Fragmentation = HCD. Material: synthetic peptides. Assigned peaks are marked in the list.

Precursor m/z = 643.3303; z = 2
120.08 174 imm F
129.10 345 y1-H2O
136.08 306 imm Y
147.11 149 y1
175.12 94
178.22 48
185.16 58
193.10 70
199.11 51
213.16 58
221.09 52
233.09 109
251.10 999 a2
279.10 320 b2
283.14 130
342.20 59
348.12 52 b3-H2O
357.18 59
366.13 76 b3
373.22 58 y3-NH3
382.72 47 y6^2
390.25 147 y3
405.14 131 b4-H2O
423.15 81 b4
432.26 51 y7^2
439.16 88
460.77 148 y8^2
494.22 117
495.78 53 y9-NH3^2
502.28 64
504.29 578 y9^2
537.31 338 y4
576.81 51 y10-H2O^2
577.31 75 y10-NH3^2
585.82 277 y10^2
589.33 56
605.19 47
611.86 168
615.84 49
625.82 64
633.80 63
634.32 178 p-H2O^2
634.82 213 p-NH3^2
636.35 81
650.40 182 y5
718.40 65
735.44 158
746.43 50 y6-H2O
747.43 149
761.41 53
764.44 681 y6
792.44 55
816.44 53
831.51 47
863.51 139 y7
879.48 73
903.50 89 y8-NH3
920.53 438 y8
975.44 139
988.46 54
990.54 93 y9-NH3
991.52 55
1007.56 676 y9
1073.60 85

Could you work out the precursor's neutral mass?
Evaluating 2 × (m/z − 1.00728) gives 1284.646 Da.

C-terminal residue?
K = lysine.

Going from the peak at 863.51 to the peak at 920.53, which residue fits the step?
Here the gap is 57.02, a match for glycine (G) with its residue mass of 57.02.

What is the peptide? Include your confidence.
{"DYSGVNLFSRK": "99%"}

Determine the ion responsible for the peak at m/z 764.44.
m/z 764.44 is y6: the last 6 residues (NLFSRK), charge 1+.

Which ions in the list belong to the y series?
y1, y3, y4, y5, y6, y7, y8, y9 and y10.

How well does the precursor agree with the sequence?
The expected m/z is 643.3304, making the error -0.2 ppm.